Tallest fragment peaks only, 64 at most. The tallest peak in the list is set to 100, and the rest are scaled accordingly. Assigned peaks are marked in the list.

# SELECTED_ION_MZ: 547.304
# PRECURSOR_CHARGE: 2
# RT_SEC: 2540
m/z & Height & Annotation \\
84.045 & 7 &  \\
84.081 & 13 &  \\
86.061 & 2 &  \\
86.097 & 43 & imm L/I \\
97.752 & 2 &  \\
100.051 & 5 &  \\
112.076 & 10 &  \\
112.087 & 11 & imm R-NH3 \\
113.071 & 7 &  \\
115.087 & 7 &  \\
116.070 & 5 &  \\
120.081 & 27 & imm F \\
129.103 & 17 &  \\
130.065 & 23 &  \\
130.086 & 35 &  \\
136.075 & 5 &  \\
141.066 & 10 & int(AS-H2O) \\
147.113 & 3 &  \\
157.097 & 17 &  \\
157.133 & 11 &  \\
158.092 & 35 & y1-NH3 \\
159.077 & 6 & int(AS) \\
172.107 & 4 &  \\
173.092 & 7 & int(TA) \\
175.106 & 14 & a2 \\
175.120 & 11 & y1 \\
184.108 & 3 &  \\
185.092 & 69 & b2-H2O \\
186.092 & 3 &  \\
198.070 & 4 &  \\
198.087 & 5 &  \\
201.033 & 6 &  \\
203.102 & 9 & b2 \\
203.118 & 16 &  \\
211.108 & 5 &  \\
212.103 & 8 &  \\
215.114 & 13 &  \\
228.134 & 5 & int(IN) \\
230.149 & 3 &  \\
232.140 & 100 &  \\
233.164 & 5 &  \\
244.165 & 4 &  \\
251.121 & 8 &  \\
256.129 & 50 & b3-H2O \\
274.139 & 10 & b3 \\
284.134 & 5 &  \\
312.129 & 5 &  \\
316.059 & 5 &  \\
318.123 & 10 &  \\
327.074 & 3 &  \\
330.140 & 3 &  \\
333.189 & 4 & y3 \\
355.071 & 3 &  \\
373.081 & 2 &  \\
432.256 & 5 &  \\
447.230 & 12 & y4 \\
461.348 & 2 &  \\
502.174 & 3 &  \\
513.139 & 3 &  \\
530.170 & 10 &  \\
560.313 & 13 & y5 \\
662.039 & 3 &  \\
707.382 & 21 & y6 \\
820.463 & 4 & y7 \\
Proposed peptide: TTAIFINASR
Reliability: 99%
Molecular formula: C48H80N14O15
Bonds covered: 7 of 9
Organism: Priestia megaterium
Observed mass: 1092.593 Da
Order not shown by the fragments: A8-S9

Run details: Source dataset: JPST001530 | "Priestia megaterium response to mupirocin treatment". The biological source of the sample is Priestia megaterium NBRC 15308 = ATCC 14581. The sample: strain: NBRC 15308 (ATCC 14581). Digestion was done with trypsin. Spectra were acquired on Q Exactive.